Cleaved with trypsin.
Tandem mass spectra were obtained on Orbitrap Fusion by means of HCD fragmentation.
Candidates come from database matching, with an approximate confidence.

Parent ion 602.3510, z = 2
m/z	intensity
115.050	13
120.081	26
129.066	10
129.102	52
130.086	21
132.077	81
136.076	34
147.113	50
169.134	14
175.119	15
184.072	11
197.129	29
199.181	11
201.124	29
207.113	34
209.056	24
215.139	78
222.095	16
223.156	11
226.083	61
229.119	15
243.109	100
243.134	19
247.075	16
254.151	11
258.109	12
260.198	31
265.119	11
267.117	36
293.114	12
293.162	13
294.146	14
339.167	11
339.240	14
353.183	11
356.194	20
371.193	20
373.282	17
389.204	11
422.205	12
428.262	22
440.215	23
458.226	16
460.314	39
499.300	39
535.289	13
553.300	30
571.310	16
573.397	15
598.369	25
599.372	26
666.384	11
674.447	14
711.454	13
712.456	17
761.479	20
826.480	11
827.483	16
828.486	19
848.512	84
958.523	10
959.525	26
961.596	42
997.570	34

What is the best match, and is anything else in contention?
NQISSTISLLK [secure, 99%]

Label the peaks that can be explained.
129.102 is y1-H2O, 130.086 is y1-NH3, 147.113 is y1, 226.083 is b2-NH3, 243.109 is b2, 260.198 is y2, 339.167 is b3-NH3, 356.194 is b3, 373.282 is y3, 389.204 is int ISST, 460.314 is y4, 573.397 is y5, 674.447 is y6, 761.479 is y7, 848.512 is y8, 961.596 is y9

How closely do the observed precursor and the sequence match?
Expected m/z 602.3508; deviation +0.3 ppm.

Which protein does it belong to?
DUF374 domain-containing protein (HMPREF0397_1748, D5REW3), residues 95 to 105.